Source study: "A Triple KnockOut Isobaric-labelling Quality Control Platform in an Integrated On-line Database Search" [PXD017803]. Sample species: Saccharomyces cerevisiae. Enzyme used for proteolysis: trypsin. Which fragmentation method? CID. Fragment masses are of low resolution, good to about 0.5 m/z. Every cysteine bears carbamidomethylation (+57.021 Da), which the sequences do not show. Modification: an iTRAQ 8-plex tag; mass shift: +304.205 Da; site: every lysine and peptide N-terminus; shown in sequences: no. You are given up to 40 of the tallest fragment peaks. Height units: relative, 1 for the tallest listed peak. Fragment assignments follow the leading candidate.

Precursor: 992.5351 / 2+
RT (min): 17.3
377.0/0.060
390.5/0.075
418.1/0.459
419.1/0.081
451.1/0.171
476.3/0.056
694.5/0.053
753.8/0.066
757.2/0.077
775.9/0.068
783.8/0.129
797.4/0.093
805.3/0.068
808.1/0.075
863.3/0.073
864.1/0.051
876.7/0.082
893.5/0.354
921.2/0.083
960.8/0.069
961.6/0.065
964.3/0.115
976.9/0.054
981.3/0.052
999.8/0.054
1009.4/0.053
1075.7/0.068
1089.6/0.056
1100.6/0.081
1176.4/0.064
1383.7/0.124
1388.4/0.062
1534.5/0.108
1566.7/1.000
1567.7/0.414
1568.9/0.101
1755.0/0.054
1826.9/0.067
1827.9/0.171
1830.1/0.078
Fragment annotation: y11 = 1566.7 | b1 = 418.1 | y11 13C = 1567.7 | y1 = 451.1 | y11^2 = 783.8 | b1 13C = 419.1 | y4 = 808.1 | b8 = 1176.4 | b7 = 1089.6 | y6 = 1009.4
Best candidate: IPSPEFNSNNEK (confidence 0.99)
Chemical formula: C73[13C]14H138N22[15N]2O28
Bond coverage: 5 of 11
Organism: Saccharomyces cerevisiae